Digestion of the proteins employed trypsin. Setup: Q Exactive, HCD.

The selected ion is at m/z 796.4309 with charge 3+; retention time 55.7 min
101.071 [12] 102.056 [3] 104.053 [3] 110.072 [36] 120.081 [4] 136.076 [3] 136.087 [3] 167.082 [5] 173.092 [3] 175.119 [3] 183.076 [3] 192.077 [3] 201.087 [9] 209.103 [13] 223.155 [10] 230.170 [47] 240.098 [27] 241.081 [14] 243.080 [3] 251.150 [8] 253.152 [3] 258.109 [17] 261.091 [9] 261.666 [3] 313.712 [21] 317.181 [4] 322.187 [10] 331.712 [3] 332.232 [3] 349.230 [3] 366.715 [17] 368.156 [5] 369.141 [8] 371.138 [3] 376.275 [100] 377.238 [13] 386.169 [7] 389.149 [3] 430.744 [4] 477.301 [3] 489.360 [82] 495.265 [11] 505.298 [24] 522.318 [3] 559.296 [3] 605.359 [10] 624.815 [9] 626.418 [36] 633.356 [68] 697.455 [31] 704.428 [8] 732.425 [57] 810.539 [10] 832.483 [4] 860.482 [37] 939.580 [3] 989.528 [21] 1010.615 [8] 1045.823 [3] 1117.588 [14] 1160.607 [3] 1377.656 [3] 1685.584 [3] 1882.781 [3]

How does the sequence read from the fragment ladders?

The precursor, m/z 796.4309 with charge state 3+, has neutral mass 2386.271 Da.

y ions: C-terminus first, starting mass water plus a proton (19.018):
y1 376.275: +357.257 = K(+229.16)
y2 489.360: +113.085 = L/I
y3 626.418: +137.058 = H
y4 697.455: +71.037 = A
y5 810.539: +113.084 = L/I
y6 939.580: +129.041 = E
y7 1010.615: +71.035 = A
Delta mass, final y ion to intact peptide (MH+): 1376.66 = a stretch of undetermined residues

b series, N-terminal end first, starting from the mass of a proton (1.007):
b1 377.238: +376.231 = F with the terminal +229.16
b2 505.298: +128.060 = Q
b3 633.356: +128.058 = Q
b4 732.425: +99.069 = V
b5 860.482: +128.057 = Q
b6 989.528: +129.046 = E
b7 1117.588: +128.060 = Q
b9 1377.656: +260.068 = a gap that fits E + M (order open)

Combined: (+229.16)-FQQVQEQ[260.068]AELAHLK(+229.16). These steps give only the mass of each gap. Mass does not tell L from I, so L stands for either.

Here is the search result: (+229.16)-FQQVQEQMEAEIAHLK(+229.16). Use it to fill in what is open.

260.068: ME, 260.083 by calculation
Peptide mass: 2386.272 Da (calculated).

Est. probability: 99%
Identified fragments:
101.071  Q immonium
102.056  E immonium
104.053  M immonium
110.072  H immonium
120.081  F immonium
173.092  internal EA-CO
183.076  internal EA-H2O
201.087  internal EA
209.103  internal AH
223.155  internal HL-CO
230.170  intact tag
240.098  internal QE-H2O
243.080  internal ME-H2O
251.150  internal HL
258.109  internal QE
261.091  internal ME
313.712  y3^2
322.187  internal IAH
349.230  y4^2
368.156  internal QEQ-H2O
371.138  internal EQM-H2O
376.275  y1
377.238  b1
386.169  internal QEQ
389.149  internal EQM
477.301  a2
489.360  y2
505.298  b2
605.359  a3
626.418  y3
633.356  b3
697.455  y4
704.428  a4
732.425  b4
810.539  y5
832.483  a5
860.482  b5
939.580  y6
989.528  b6
1010.615  y7
1117.588  b7
1377.656  b9